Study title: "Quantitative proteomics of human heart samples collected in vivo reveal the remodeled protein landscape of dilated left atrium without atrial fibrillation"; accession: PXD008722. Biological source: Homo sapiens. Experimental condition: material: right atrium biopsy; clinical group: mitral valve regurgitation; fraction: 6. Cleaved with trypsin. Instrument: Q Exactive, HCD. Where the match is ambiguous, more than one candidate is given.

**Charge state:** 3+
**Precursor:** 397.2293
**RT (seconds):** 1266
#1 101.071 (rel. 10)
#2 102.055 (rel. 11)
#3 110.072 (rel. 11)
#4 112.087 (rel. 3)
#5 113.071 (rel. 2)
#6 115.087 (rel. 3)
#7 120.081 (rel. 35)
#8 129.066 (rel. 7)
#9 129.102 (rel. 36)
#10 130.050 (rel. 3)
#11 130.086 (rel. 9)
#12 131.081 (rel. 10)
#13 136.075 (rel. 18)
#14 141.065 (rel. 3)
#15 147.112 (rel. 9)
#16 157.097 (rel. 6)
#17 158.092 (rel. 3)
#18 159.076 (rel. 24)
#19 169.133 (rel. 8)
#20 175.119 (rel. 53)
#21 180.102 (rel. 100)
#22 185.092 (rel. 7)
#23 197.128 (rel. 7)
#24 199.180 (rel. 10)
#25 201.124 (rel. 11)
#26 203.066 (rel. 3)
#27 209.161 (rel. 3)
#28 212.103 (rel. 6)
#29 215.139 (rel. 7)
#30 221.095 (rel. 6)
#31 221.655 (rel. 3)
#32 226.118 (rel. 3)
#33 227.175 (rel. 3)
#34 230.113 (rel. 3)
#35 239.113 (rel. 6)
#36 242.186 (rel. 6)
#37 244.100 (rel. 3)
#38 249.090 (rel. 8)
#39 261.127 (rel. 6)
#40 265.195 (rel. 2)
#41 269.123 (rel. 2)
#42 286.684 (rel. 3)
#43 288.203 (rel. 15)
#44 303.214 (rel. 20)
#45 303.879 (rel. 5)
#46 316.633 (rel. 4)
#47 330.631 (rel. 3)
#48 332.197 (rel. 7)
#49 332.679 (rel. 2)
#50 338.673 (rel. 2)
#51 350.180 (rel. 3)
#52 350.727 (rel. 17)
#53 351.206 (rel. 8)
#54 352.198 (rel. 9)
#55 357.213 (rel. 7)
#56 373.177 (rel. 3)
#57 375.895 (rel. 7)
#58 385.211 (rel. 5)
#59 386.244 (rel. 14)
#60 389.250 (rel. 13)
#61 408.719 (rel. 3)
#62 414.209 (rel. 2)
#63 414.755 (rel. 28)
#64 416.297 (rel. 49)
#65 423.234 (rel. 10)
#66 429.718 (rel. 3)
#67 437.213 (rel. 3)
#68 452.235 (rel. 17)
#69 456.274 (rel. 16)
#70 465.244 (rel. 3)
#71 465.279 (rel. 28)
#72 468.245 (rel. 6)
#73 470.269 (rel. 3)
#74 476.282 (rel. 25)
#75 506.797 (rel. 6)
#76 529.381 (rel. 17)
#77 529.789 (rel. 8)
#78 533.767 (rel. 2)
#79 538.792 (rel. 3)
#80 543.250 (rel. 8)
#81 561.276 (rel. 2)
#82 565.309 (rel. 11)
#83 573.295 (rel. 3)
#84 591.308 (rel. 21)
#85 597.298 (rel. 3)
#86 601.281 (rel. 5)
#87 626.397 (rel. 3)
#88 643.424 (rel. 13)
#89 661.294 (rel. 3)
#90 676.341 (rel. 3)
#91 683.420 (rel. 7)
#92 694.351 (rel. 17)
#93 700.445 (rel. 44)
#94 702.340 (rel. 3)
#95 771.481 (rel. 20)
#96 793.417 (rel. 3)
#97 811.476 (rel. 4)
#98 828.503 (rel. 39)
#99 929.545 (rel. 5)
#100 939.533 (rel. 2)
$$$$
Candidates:
#1 LM[Oxidation]TGAGNILKR (secure)
Mods: oxidation on M2 | Theoretical neutral mass: 1188.6649 Da | Bonds covered: 10 of 10 | From protein: Sodium/calcium exchanger 1 (SLC8A1, P32418) | Residues: 371-381
Matched peaks: 175.12 [y1] | 303.21 [y2] | 416.30 [y3] | 529.38 [y4] | 265.20 [y4²⁺] | 643.42 [y5] | 700.45 [y6] | 350.73 [y6²⁺] | 771.48 [y7] | 386.24 [y7²⁺] | 828.50 [y8] | 414.76 [y8²⁺] | 929.55 [y9] | 465.28 [y9²⁺] | 538.79 [y10²⁺] | 261.13 [b2] | 661.29 [b7] | 158.09 [y1-NH3] | 626.40 [y5-NH3] | 683.42 [y6-NH3] | 811.48 [y8-NH3] | 456.27 [y9-H2O²⁺] | 506.80 [y10-CH4SO²⁺] | 529.79 [y10-H2O²⁺] | 197.13 [b2-CH4SO] | 597.30 [b7-CH4SO] | 375.90 [p-CH4SO³⁺] | 212.10 [int TGA-H2O] | 230.11 [int TGA] | 112.09 [imm. R-NH3]